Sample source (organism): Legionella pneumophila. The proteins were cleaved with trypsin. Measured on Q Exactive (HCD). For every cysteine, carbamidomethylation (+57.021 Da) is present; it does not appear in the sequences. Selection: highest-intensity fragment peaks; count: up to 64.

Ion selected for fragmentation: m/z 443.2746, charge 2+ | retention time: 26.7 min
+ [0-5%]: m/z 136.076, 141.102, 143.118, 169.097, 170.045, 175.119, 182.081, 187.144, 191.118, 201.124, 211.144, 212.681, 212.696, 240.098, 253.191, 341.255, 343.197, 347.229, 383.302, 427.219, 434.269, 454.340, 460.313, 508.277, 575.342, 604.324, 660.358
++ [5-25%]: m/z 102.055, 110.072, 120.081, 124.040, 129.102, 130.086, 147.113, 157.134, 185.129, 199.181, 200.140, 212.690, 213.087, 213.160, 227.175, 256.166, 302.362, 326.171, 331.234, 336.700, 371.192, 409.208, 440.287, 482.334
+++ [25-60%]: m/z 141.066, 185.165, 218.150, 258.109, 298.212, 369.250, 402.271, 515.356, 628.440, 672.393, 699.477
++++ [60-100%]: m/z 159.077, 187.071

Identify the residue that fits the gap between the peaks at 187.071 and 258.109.
The gap equals 71.038 and corresponds to alanine (A), which has a residue mass of 71.037.

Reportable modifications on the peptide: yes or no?
No modification to report.

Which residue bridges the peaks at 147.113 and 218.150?
The match is alanine (A): gap 71.037, residue mass 71.037.

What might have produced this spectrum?
GEALIAIAK (secure, 99%)

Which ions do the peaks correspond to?
102.055 E immonium, 129.102 y1-H2O, 130.086 y1-NH3, 147.113 y1, 157.134 int AL-CO, 159.077 a2, 185.129 int AL, 187.071 b2, 199.181 int LI-CO, 200.140 y2-H2O, 201.124 y2-NH3, 218.150 y2, 227.175 int LI, 240.098 b3-H2O, 256.166 int AIA, 258.109 b3, 298.212 int ALI, 331.234 y3, 343.197 a4, 369.250 int ALIA, 371.192 b4, 402.271 y4, 434.269 precursor-H2O^2, 515.356 y5, 628.440 y6, 699.477 y7

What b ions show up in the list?
b2, b3 and b4.